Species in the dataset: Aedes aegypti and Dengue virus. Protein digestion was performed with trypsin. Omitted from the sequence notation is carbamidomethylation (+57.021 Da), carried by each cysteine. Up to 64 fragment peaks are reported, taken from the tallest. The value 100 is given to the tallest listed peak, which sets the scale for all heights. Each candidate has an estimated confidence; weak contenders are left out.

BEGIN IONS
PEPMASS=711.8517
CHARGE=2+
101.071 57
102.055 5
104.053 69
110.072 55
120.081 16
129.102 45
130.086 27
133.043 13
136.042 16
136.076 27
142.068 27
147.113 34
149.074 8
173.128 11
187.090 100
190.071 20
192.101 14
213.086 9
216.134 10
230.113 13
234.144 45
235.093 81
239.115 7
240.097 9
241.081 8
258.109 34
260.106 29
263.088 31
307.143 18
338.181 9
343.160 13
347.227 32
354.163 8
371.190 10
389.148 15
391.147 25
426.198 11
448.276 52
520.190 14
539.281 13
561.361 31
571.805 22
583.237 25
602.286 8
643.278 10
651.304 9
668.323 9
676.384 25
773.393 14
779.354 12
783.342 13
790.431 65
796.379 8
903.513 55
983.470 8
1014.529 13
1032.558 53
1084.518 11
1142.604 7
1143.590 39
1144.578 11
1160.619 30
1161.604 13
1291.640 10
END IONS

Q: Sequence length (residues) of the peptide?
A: 12 amino acid residues.

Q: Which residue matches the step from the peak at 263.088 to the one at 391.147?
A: Difference 128.059, in line with glutamine (Q) (residue mass 128.059).

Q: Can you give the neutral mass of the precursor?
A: 1421.689 Da, the result of (m/z minus 1.00728) times 2.

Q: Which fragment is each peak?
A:
147.113 → y1
234.144 → y2
347.227 → y3
448.276 → y4
561.361 → y5
676.384 → y6
790.431 → y7
903.513 → y8
1032.558 → y9
1160.619 → y10
263.088 → b2
391.147 → b3
520.190 → b4
129.102 → y1-H2O
130.086 → y1-NH3
216.134 → y2-H2O
1142.604 → y10-H2O
1143.590 → y10-NH3
571.805 → y10-H2O²⁺
235.093 → a2
230.113 → int QE-CO
240.097 → int QE-H2O
258.109 → int QE
260.106 → int MQ
343.160 → int LND
371.190 → int QEL
389.148 → int MQE
101.071 → imm(Q)
102.055 → imm(E)
104.053 → imm(M)

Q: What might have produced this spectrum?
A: MMQELNDLTLSK
How sure: confident

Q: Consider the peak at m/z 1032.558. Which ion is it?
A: Ion: y9. m/z: 1032.558. Corresponds to the last 9 residues (ELNDLTLSK), charge 1+.

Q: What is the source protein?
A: AAEL008658-PA (AaeL_AAEL008658, Q16Y63, Aedes aegypti), residues 587 to 598 (other genes whose proteins hold it: 1).

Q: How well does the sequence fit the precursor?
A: Calc. m/z 711.8520, error -0.4 ppm.